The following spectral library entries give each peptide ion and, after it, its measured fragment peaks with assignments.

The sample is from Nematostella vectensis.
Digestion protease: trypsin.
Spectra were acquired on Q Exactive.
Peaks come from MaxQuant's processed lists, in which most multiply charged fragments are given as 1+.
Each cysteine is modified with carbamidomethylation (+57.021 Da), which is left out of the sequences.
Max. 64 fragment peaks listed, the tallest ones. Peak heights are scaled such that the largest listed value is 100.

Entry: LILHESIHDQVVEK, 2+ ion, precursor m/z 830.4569
• {129.1024, 11} y1-H2O
• {130.0862, 3} y1-NH3
• {147.1129, 9} y1
• {199.1805, 17} a2
• {223.1555, 3} internal LH-CO
• {227.1753, 18} b2
• {234.1227, 2}
• {240.1341, 3}
• {251.1507, 10} internal LH
• {253.0934, 2} internal HD
• {258.1446, 10} y2-H2O
• {266.0800, 2}
• {267.1098, 6} internal HE
• {276.1558, 12} y2
• {340.2579, 2} b3
• {375.2239, 13} y3
• {380.1921, 6} internal LHE
• {449.3238, 5} a4
• {474.2912, 3} y4
• {477.3190, 6} b4
• {480.7297, 2}
• {504.2440, 5}
• {529.7797, 6} b9++
• {538.2990, 2}
• {581.2700, 2}
• {585.3194, 2} y5-NH3
• {592.2928, 2} y10++
• {602.3514, 6} y5
• {606.3587, 8} b5
• {651.8286, 2} y11-H2O++
• {680.3420, 2}
• {692.8823, 2} b12++
• {693.3899, 6} b6
• {700.3560, 2} y6-NH3
• {757.3997, 3} b13++
• {779.4064, 2}
• {788.4732, 5} b7-H2O
• {854.4346, 12} y7
• {908.4417, 2}
• {943.5370, 2} b8
• {946.4385, 6}
• {967.5054, 2} y8
• {1037.4962, 2}
• {1045.4996, 2}
• {1054.5507, 16} y9
• {1058.5490, 10} b9
• {1158.6008, 3}
• {1158.6210, 10} a10
• {1165.5978, 2} y10-H2O
• {1183.5959, 21} y10
• {1186.6191, 37} b10
• {1187.6033, 2}
• {1217.5562, 2}
• {1257.6936, 14} a11
• {1285.6749, 3}
• {1285.6868, 22} b11
• {1320.6556, 50} y11
• {1384.7402, 3} b12
• {1385.7598, 5}
• {1394.7146, 2}
• {1433.7401, 39} y12
• {1546.8212, 4} y13
• {1641.8817, 7}
• {1659.9064, 100} precursor
Conf.: almost certain

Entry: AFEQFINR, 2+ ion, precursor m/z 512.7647
• {72.0815, 16}
• {73.4632, 5}
• {73.4690, 9}
• {73.4728, 4}
• {84.0450, 10} Imm-E-H2O
• {84.0812, 6}
• {86.0970, 55} Imm-L/I
• {88.0399, 5}
• {101.0713, 8} Imm-Q
• {102.0553, 10} Imm-E
• {104.0530, 5}
• {110.0716, 6}
• {120.0810, 93} Imm-F
• {129.0659, 6}
• {129.1024, 12}
• {136.0757, 17}
• {143.1175, 4}
• {147.0763, 3}
• {147.1126, 5}
• {159.0920, 4}
• {159.1126, 17}
• {175.1191, 19} y1
• {183.1125, 2}
• {185.1649, 6}
• {186.1237, 11}
• {187.1077, 5}
• {187.1437, 4}
• {191.1179, 100} a2
• {201.1231, 17}
• {212.1029, 4}
• {213.1595, 3}
• {215.1387, 5}
• {219.1127, 43} b2
• {229.1180, 9}
• {240.0978, 12} internal EQ-H2O
• {244.1656, 10}
• {249.1235, 6} internal FE-CO
• {249.1588, 3}
• {258.1075, 7} internal EQ
• {272.1355, 5} y2-NH3
• {277.1186, 8} internal FE
• {288.2027, 9}
• {289.1614, 26} y2
• {348.1540, 5} b3
• {365.1809, 2}
• {385.2206, 2} y3-NH3
• {387.1656, 6} internal FEQ-H2O
• {402.2461, 22} y3
• {405.1748, 4} internal FEQ
• {464.1893, 7}
• {469.3151, 2}
• {477.2403, 4} y7++
• {538.2853, 2}
• {549.3154, 42} y4
• {659.3587, 7}
• {660.3476, 11} y5-NH3
• {677.3724, 39} y5
• {681.3351, 2}
• {682.3419, 4}
• {788.4039, 5} y6-H2O
• {789.3911, 6} y6-NH3
• {806.4157, 49} y6
• {964.5364, 3}
• {1024.9652, 5}
Conf.: almost certain

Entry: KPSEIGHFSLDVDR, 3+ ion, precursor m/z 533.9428
• {120.0810, 43} Imm-F
• {129.1022, 39}
• {130.0650, 8}
• {130.0860, 9}
• {136.0758, 25}
• {141.1021, 17}
• {143.1181, 17}
• {147.1124, 11}
• {159.0917, 9}
• {173.1283, 9}
• {175.1190, 46} y1
• {187.1439, 8}
• {193.0971, 9}
• {199.1803, 28}
• {215.1390, 7}
• {219.1497, 15}
• {227.1750, 6}
• {251.1029, 6}
• {251.1499, 6}
• {256.2011, 11}
• {272.1745, 7}
• {276.1660, 8}
• {288.2018, 9}
• {300.1189, 14}
• {314.1345, 7} internal PSE
• {375.1991, 7} b7++
• {375.7511, 8}
• {387.2713, 17}
• {389.2129, 12} y3
• {416.2634, 10}
• {426.2753, 8}
• {500.3558, 35}
• {504.2430, 17} y4
• {512.2672, 11}
• {522.2621, 10}
• {525.7513, 10}
• {545.3030, 12}
• {550.2705, 9}
• {565.7534, 15}
• {612.3315, 8} b6
• {617.3209, 10} y5
• {637.4150, 76}
• {660.3331, 24}
• {663.3481, 10}
• {688.8195, 9}
• {704.3561, 38} y6
• {721.3979, 9} a7
• {736.3601, 31} y13++
• {749.3875, 11} b7
• {750.5040, 9}
• {751.3832, 7}
• {766.3729, 27}
• {782.4500, 13}
• {848.4366, 13}
• {851.4147, 16} y7
• {938.5789, 17}
• {1045.5017, 12} y9
• {1047.5225, 9}
• {1049.6230, 100}
• {1130.4998, 11}
• {1374.6659, 14} y12
• {1453.7118, 6} y13-H2O
• {1471.7098, 6} y13
• {1582.7983, 18}
Conf.: almost certain

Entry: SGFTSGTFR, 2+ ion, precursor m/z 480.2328
• {70.0658, 34}
• {72.0815, 24}
• {73.1553, 6}
• {73.1595, 3}
• {74.0608, 7} Imm-T
• {84.0450, 5}
• {84.0814, 15}
• {86.0970, 61}
• {102.0554, 9}
• {104.0532, 12}
• {110.0716, 13}
• {117.0660, 5} a2
• {120.0810, 100} Imm-F
• {129.1024, 27}
• {130.0866, 3}
• {136.0754, 5}
• {141.0661, 5}
• {145.0607, 8} b2
• {145.0971, 6}
• {147.1129, 7}
• {158.0927, 5} y1-NH3
• {169.0610, 7}
• {173.0925, 4}
• {175.1192, 17} y1
• {183.1491, 4}
• {185.1650, 16}
• {186.0876, 10}
• {186.1236, 4}
• {201.1235, 7}
• {213.1595, 4}
• {215.1391, 3}
• {217.1336, 8}
• {221.1278, 6}
• {229.1180, 5}
• {242.1853, 3}
• {245.1283, 6}
• {249.1230, 7}
• {292.1288, 7} b3
• {300.1563, 3}
• {417.2219, 4}
• {426.2880, 5}
• {515.2737, 5}
• {530.3063, 14}
• {535.3463, 20}
• {549.2806, 5} y5-H2O
• {563.3408, 23}
• {567.2887, 32} y5
• {621.3384, 4}
• {630.4317, 8}
• {650.3277, 4} y6-H2O
• {668.3358, 31} y6
• {677.3751, 8}
• {733.4026, 4}
• {748.3678, 7}
• {759.4698, 5}
• {774.4248, 51}
• {797.3975, 6} y7-H2O
• {800.4737, 3}
• {854.4171, 8} y8-H2O
• {889.5093, 3}
• {915.5037, 5}
• {920.5172, 4}
• {941.4683, 4}
• {1246.6405, 8}
Conf.: almost certain

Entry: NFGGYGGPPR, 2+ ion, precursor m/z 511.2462
• {71.0862, 5}
• {72.0815, 13}
• {73.2378, 6}
• {74.0606, 3}
• {84.0449, 3}
• {84.0813, 9}
• {85.1017, 5}
• {86.0969, 35}
• {87.0558, 4} a1
• {88.0398, 15}
• {101.0601, 2}
• {101.0712, 2}
• {102.0553, 2}
• {104.0529, 3}
• {110.0716, 8}
• {111.0443, 4}
• {112.0870, 2} Imm-R-NH3
• {115.0870, 2}
• {120.0810, 33} Imm-F
• {129.0549, 7}
• {129.1024, 12}
• {130.0651, 7}
• {130.0864, 6}
• {136.0757, 14} Imm-Y
• {143.1176, 2}
• {147.0652, 2}
• {147.1127, 10}
• {155.1178, 14}
• {158.0924, 2} y1-NH3
• {175.0871, 4}
• {175.1189, 7} y1
• {201.1235, 2}
• {203.1212, 17}
• {205.0981, 2}
• {215.1390, 5}
• {217.0978, 9}
• {223.1555, 2}
• {231.1159, 6}
• {234.1236, 42} a2
• {245.0926, 2} b2-NH3
• {251.1504, 2}
• {262.1186, 13} b2
• {272.1729, 3} y2
• {302.1137, 2} b3-NH3
• {303.1454, 3}
• {319.1407, 2} b3
• {352.1975, 2} y3-NH3
• {359.2411, 2}
• {369.2243, 3} y3
• {391.2338, 6}
• {426.2476, 4} y4
• {483.2677, 18} y5
• {494.2131, 3}
• {502.2691, 2}
• {614.2885, 5}
• {646.3299, 5} y6
• {701.4142, 2}
• {703.3506, 10} y7
• {721.3900, 2}
• {760.3717, 47} y8
• {792.4250, 11}
• {917.4258, 10}
• {918.4424, 2}
• {1020.5717, 100}
Conf.: almost certain

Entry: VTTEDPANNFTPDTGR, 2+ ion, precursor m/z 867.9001
• {128.1069, 1}
• {141.1022, 2} internal PA-CO
• {169.0972, 2} internal PA
• {173.1291, 5} a2
• {175.1194, 2} y1
• {183.1129, 5} b2-H2O
• {185.0923, 3} internal DP-CO
• {201.1231, 6} b2
• {203.1021, 5} internal TT
• {213.0872, 3} internal DP
• {231.0974, 6} internal TE
• {232.1409, 4} y2
• {266.1506, 3}
• {283.1405, 3} internal PAN
• {284.1606, 10} b3-H2O
• {328.1143, 3} internal TED-H2O
• {333.1874, 24} y3
• {346.1246, 16} internal TED
• {380.1552, 2}
• {397.1830, 2} internal PANN
• {411.1512, 1}
• {413.2040, 3} b4-H2O
• {429.1613, 2}
• {447.1721, 7} internal TTED
• {448.2190, 2} y4
• {510.2178, 8}
• {528.2326, 3} b5-H2O
• {545.2668, 52} y5
• {602.2865, 2}
• {628.2729, 1}
• {646.3146, 24} y6
• {652.7962, 3} y12++
• {793.3804, 13} y7
• {828.3737, 1} b8
• {907.4233, 14} y8
• {1004.4464, 2} y9-NH3
• {1021.4663, 12} y9
• {1092.5052, 8} y10
• {1172.5333, 12} b11-H2O
• {1189.5577, 100} y11
• {1288.5815, 2}
• {1304.5880, 14} y12
• {1433.6392, 4} y13
• {1534.6779, 5} y14
Conf.: almost certain